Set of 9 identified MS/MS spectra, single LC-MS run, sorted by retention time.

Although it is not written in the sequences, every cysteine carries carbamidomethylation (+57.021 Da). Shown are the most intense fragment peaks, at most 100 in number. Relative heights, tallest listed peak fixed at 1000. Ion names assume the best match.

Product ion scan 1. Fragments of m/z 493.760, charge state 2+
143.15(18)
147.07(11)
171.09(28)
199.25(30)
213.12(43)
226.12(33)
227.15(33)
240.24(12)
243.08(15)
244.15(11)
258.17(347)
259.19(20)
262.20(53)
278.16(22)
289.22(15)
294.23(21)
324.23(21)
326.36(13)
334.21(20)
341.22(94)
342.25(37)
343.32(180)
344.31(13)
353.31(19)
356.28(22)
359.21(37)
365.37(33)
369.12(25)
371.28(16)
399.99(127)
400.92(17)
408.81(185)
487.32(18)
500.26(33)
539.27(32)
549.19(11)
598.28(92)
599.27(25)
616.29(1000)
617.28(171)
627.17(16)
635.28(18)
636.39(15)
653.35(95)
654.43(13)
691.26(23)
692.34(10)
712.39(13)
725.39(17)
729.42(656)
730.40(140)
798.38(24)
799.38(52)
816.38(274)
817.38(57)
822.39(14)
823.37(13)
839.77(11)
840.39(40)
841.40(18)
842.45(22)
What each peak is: b3 = 258.17; y2 = 262.20; a4 = 343.32; y6++ = 365.37; b5 = 500.26; y5-H2O = 598.28; y5 = 616.29; y5 isotope = 617.28; y6 = 729.42; y6 isotope = 730.40; b8 = 840.39; b8 isotope = 841.40; y7 = 842.45
Peptide: SGLIEPQDK
Conf.: secure
Also possible: nothing close
Cleavages seen: 6 of 8
Observed mass: 985.505 Da

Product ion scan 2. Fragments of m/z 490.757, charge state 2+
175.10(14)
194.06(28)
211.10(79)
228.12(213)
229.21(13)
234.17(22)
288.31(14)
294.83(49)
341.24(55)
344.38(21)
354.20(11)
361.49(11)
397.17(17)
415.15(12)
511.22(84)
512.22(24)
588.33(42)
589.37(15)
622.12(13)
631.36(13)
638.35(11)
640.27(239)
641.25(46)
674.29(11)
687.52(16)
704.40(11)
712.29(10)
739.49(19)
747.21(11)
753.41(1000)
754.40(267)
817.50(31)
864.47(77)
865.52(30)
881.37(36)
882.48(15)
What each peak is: b2-NH3 = 211.10; b2 = 228.12; y2 = 234.17; b3 = 341.24; y3 = 397.17; y4 = 511.22; y4 isotope = 512.22; y5 = 640.27; y5 isotope = 641.25; y6 = 753.41; y6 isotope = 754.40; b7-NH3 = 817.50; y7-NH3 = 864.47; y7-NH3 isotope = 865.52; y7 = 881.37; y7 isotope = 882.48
Peptide: VQLENYSK
Conf.: secure
Also possible: nothing close
Cleavages seen: 6 of 7
Observed mass: 979.499 Da

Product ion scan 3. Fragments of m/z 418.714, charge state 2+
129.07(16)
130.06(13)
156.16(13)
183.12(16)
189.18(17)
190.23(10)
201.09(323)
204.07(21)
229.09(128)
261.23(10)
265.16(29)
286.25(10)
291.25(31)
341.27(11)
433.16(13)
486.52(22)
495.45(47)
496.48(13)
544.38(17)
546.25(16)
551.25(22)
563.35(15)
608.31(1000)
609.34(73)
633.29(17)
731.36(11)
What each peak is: a2 = 201.09; y2 = 204.07; b2 = 229.09; y3 = 291.25; b4 = 433.16; b5 = 546.25; y5 = 551.25; y6 = 608.31; y6 isotope = 609.34; b6 = 633.29
Peptide: DIGM(ox)LSGK
Conf.: secure
Also possible: nothing close
Cleavages seen: 5 of 7
Observed mass: 835.413 Da

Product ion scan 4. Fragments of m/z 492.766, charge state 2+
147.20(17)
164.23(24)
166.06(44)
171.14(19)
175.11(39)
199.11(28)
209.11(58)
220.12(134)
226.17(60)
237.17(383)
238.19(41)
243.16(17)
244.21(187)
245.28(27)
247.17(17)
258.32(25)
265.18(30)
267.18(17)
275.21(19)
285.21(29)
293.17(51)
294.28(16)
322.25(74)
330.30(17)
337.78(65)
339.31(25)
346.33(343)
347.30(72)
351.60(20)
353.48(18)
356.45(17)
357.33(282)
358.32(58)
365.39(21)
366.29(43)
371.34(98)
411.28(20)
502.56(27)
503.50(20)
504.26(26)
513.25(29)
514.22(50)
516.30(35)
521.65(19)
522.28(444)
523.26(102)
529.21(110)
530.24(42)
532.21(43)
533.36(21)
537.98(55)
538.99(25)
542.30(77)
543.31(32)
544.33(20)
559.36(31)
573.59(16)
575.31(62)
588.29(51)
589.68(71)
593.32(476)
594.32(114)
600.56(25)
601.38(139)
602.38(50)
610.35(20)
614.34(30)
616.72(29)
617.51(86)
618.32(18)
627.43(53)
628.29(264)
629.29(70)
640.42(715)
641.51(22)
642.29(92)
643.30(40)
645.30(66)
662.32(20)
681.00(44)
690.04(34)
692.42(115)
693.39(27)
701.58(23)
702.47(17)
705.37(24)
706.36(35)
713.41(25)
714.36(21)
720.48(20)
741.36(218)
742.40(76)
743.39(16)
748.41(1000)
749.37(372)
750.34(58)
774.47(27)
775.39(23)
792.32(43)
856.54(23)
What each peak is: a2 = 209.11; b2-NH3 = 220.12; y2-H2O = 226.17; b2 = 237.17; y2 = 244.21; y3-H2O = 339.31; y3 = 357.33; y3 isotope = 358.32; b6++ = 371.34; b4 = 513.25; y5 = 601.38; y5 isotope = 602.38; b5-H2O = 610.35; b5 = 628.29; b5 isotope = 629.29; b6 = 741.36; b6 isotope = 742.40; y6 = 748.41; y6 isotope = 749.37
Peptide: VHFEDIPK
Conf.: probable
Also possible: nothing close
Cleavages seen: 5 of 7
Observed mass: 983.517 Da

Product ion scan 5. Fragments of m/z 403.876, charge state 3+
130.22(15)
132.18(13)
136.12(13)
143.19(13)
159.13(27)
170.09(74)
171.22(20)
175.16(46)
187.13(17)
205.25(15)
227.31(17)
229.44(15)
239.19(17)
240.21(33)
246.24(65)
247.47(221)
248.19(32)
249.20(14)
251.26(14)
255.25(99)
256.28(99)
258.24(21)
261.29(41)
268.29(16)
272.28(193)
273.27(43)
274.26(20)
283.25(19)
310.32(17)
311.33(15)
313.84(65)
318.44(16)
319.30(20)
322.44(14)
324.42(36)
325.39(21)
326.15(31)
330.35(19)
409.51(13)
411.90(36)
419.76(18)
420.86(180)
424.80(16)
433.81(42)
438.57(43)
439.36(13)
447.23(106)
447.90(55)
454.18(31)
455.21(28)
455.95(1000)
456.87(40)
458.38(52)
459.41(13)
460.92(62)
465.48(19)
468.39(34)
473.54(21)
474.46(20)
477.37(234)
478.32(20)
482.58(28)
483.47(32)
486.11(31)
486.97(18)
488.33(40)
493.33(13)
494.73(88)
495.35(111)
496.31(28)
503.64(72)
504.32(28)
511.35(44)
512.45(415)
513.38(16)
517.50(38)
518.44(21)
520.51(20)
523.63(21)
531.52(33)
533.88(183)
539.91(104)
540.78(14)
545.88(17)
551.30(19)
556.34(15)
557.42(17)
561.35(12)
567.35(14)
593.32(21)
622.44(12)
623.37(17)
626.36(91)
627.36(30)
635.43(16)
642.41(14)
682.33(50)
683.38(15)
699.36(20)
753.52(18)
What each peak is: y1 = 175.16; y2 = 246.24; y6+++ = 247.47; y4++ = 256.28; a2 = 272.28; y5++ = 313.84; y8++ = 455.95; y4 = 511.35; y9++ = 512.45; y5 = 626.36; y5 isotope = 627.36; b6 = 699.36
Peptide: WLNGIDQHAR
Conf.: secure
Also possible: nothing close
Cleavages seen: 7 of 9
Observed mass: 1208.606 Da

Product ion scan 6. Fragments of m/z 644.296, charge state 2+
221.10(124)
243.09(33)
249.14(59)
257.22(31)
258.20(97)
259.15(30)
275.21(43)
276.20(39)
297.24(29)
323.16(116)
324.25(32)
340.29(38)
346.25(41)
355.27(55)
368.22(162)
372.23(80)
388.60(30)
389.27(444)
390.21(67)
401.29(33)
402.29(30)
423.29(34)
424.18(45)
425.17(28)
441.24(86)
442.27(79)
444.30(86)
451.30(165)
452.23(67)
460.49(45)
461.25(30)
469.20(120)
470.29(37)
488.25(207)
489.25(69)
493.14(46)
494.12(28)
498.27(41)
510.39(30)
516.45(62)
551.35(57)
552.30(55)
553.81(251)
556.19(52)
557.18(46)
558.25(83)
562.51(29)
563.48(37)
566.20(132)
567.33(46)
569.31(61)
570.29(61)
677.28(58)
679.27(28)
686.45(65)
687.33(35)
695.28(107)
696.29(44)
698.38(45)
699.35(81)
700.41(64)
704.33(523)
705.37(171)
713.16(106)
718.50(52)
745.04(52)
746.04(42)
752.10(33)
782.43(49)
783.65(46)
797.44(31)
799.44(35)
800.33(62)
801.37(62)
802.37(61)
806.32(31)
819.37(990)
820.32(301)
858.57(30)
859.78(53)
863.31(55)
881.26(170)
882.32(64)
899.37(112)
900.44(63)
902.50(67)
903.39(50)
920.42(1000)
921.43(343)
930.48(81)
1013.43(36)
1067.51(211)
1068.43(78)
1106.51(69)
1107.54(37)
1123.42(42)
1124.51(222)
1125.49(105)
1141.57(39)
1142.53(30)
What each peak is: b2 = 221.10; y2-NH3 = 258.20; y2 = 275.21; b3 = 368.22; y3-NH3 = 372.23; y3 = 389.27; y3 isotope = 390.21; a4 = 441.24; b4-H2O = 451.30; b4-H2O isotope = 452.23; b4 = 469.20; y4 = 488.25; y4 isotope = 489.25; y10-H2O++ = 553.81; y5-NH3 = 558.25; b5-H2O = 566.20; b5-H2O isotope = 567.33; b6-H2O = 695.28; b6-H2O isotope = 696.29; y6 = 704.33; y6 isotope = 705.37; b6 = 713.16; b7 = 800.33; y7 = 819.37; y7 isotope = 820.32; b8 = 899.37; b8 isotope = 900.44; y8-H2O = 902.50; y8 = 920.42; y8 isotope = 921.43; b9 = 1013.43; y9 = 1067.51; y9 isotope = 1068.43; y10-H2O = 1106.51; b10-H2O = 1123.42; y10 = 1124.51; y10 isotope = 1125.49; b10 = 1141.57; b10 isotope = 1142.53
Peptide: YGFTDESVNQK
Conf.: secure
Also possible: nothing close
Cleavages seen: 10 of 10
Observed mass: 1286.577 Da

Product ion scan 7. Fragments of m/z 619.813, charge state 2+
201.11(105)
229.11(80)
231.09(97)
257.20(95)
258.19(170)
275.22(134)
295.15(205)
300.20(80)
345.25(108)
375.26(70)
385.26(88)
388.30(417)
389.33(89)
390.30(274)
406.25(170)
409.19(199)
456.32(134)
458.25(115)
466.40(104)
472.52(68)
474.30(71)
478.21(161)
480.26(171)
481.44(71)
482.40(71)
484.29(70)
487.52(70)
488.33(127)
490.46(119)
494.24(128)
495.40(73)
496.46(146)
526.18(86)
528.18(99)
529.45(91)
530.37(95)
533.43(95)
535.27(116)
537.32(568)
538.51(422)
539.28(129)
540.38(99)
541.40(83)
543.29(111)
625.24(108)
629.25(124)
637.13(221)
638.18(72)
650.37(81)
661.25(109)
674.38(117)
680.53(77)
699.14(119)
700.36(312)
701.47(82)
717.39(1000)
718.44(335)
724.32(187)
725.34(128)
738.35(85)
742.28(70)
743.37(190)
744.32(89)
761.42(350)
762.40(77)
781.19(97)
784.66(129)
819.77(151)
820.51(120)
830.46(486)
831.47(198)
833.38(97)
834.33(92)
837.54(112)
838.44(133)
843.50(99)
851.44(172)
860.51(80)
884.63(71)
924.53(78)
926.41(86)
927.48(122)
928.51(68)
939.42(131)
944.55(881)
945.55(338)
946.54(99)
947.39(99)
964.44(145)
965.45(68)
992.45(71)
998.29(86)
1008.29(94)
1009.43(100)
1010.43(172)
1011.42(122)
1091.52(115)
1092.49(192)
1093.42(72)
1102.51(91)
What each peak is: y2-H2O = 257.20; y2-NH3 = 258.19; y2 = 275.22; b2 = 295.15; y3 = 388.30; y3 isotope = 389.33; b3 = 409.19; y4-NH3 = 484.29; a4 = 494.24; y9-H2O++ = 537.32; y6-NH3 = 700.36; y6-NH3 isotope = 701.47; y6 = 717.39; y6 isotope = 718.44; b6 = 738.35; y7 = 830.46; y7 isotope = 831.47; b7-H2O = 833.38; b7 = 851.44; y8-NH3 = 927.48; y8-NH3 isotope = 928.51; y8 = 944.55; y8 isotope = 945.55; b8 = 964.44; b8 isotope = 965.45; y9 = 1091.52; b9 = 1092.49; b9 isotope = 1093.42
Peptide: M(ox)M(ox)NLDTLLQK
Conf.: secure
Also possible: nothing close
Cleavages seen: 8 of 9
Observed mass: 1237.611 Da

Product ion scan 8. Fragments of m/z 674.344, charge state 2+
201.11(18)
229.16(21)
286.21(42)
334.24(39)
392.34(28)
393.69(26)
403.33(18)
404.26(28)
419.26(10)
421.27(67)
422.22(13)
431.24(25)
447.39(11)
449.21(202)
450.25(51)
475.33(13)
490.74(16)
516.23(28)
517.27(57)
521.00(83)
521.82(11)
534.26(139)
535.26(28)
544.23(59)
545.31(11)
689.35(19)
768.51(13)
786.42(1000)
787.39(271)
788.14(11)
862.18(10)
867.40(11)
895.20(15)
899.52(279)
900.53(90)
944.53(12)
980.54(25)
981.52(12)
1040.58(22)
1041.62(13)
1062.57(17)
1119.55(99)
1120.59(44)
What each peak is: b2 = 229.16; b3 = 286.21; y7++ = 393.69; y3 = 404.26; a4 = 421.27; b4-H2O = 431.24; b4 = 449.21; y4 = 517.27; a5 = 534.26; b5-H2O = 544.23; b5-H2O isotope = 545.31; y7 = 786.42; y7 isotope = 787.39; y8 = 899.52; y8 isotope = 900.53; b9 = 944.53; y10 = 1119.55; y10 isotope = 1120.59
Peptide: DIGYLPGDIEQK
Conf.: secure
Also possible: nothing close
Cleavages seen: 6 of 11
Observed mass: 1346.673 Da

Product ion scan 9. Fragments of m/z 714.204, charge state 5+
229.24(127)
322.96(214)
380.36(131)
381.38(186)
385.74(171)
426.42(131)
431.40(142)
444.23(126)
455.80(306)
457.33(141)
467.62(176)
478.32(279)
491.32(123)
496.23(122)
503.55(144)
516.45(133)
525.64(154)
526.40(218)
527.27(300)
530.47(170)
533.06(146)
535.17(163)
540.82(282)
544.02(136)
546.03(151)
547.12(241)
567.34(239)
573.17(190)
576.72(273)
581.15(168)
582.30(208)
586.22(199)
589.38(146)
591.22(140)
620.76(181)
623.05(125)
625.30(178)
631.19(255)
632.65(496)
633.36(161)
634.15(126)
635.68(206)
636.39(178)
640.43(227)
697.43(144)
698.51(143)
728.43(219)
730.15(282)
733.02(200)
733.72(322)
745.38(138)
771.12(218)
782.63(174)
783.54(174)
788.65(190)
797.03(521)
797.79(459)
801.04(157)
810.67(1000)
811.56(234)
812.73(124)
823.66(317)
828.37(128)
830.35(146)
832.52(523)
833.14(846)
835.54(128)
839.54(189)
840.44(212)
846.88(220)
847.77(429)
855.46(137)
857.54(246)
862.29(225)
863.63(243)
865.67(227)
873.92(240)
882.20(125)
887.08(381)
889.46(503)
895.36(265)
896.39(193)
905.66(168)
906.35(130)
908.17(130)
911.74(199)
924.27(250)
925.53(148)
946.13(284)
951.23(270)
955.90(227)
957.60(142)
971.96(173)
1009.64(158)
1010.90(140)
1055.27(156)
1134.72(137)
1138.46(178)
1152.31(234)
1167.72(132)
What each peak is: b4 or b8++ = 455.80; y11++ = 632.65; b7 = 797.03; y15++ = 832.52; y7-NH3 = 833.14; y16++ = 889.46; b10 = 1138.46
Peptide: IGEREVLIVEPEALELLAQEALSDVSHLLRPK
Conf.: probable
Also possible: nothing close
Cleavages seen: 5 of 31
Observed mass: 3565.984 Da

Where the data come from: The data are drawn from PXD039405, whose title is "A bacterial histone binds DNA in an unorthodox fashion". Conditions of this sample: organism: Bdellovibrio bacteriovorus; material: cells; extract: sucrose gradient top fraction (soluble cytosolic proteins); method: LTQ Orbitrap Velos, CID, 120 min stepped gradient. Proteolysis was carried out with trypsin. Fragment ions were generated by CID. Fragment masses are of low resolution, good to about 0.5 m/z.